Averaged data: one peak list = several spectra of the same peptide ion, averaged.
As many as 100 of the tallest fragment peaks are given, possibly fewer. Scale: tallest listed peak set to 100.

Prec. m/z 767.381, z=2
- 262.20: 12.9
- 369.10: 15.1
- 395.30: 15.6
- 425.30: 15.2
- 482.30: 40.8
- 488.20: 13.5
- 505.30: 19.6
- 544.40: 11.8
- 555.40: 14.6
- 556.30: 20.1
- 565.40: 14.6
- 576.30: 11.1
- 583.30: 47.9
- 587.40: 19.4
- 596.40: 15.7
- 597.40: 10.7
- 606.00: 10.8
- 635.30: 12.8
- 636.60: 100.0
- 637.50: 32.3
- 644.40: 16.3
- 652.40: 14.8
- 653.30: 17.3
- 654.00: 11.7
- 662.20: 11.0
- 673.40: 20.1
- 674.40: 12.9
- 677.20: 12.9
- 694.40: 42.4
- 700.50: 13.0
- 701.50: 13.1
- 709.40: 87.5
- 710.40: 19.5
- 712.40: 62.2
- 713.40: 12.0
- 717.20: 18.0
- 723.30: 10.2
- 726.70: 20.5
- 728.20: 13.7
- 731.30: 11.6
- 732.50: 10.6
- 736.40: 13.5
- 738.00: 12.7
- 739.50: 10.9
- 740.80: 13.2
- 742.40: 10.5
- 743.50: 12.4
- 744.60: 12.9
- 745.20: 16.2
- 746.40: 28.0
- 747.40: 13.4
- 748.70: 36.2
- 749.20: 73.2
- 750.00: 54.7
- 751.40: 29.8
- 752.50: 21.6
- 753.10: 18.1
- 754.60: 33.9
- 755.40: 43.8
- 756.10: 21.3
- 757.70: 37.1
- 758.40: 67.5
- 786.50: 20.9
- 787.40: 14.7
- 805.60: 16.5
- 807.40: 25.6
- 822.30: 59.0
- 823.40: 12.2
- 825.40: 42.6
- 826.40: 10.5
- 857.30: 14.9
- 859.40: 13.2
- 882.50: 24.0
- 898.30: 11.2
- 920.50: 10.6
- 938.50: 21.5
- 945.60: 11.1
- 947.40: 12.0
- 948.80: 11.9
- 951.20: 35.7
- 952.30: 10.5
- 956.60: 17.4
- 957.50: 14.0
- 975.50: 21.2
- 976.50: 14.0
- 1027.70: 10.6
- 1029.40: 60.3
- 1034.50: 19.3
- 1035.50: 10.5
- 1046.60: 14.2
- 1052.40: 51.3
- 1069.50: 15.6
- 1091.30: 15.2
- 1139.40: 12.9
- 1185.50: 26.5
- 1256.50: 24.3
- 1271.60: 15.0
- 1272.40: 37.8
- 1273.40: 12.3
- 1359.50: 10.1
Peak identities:
262.20 y2
425.30 y3
583.30 y5
712.40 y6
825.40 y7
938.50 y8
1052.40 y9
369.10 b4
596.40 b6
709.40 b7
822.30 b8
1272.40 b12
1359.50 b13
482.30 y4 or b5
1034.50 b10-H2O or y9-H2O
758.40 precursor-H2O(2+)
710.40 b7 isotope
713.40 y6 isotope
823.40 b8 isotope
826.40 y7 isotope
1273.40 b12 isotope
Candidate: Q(pyro)GEALNLLETGYSR - firm, 99%
Modifications: cyclisation to pyroglutamate on Q1
Molecular formula: C66H104N18O24
Bonds covered: 9 of 13
Protein match: Extracellular matrix protein 1 (Ecm1, Q62894)
Protein positions: 228-241
Species: Rattus norvegicus

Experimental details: Species: Rattus norvegicus. Precursors were fragmented using CID. Low-resolution MS/MS; allow 0.5 m/z on fragment masses.